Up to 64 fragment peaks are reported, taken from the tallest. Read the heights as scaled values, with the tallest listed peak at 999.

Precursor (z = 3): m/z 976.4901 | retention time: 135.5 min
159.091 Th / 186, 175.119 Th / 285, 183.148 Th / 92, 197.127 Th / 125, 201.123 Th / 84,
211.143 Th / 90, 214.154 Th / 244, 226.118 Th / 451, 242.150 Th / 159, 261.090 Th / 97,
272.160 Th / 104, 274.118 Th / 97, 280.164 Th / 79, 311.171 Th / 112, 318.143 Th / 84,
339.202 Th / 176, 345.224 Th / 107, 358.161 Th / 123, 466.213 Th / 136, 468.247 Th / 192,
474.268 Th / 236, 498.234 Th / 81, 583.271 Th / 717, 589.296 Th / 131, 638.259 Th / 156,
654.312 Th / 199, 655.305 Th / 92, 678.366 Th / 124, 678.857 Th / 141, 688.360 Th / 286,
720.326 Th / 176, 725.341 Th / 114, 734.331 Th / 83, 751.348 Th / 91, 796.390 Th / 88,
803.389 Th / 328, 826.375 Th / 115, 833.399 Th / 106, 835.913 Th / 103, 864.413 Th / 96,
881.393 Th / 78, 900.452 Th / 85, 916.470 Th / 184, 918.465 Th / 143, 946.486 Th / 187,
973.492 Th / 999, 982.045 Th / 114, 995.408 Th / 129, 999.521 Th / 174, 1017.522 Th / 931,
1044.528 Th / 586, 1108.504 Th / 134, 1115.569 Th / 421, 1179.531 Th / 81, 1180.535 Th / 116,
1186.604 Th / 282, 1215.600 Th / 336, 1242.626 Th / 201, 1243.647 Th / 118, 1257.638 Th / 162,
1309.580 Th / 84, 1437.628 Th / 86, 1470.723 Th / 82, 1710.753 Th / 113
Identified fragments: 175.119 y_1; 345.224 y_3; 474.268 y_4; 589.296 y_5; 688.360 y_6; 803.389 y_7; 916.470 y_8; 973.492 y_9; 1044.528 y_10; 1115.569 y_11; 1186.604 y_12; 1257.638 y_13; 197.127 b_2; 833.399 b_8; 946.486 b_9; 1017.522 b_10; 1242.626 b_12; 280.164 b_3-18; 201.123 internal TV; 226.118 internal PQ; 339.202 internal PQL; 358.161 internal LED; 468.247 internal PQLE; 583.271 internal PQLED; 654.312 internal PQLEDA
Match: VPTVYGTDLAPQLEDAAAAAGLDVDEAVR
Reliability: high, 99%
Error: -2.6 ppm; Share of listed intensity explained: 62%; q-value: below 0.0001; Source protein: Allophanate hydrolase family protein (SPO3661, Q5LMA2)
Likely interfering peptide: QISWEQAIDEIGDGMMK (2+), giving 242.150 b_2; 466.213 y_4; 638.259 y_6; 751.348 y_7; 995.408 y_9; 1108.504 y_10; 1179.531 y_11

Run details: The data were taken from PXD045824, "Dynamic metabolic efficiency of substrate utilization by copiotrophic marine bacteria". Organisms in this study: Alteromonas macleodii and Ruegeria pomeroyi DSS-3. Peptides were generated by digestion with trypsin. What were the spectra measured on? Orbitrap Fusion.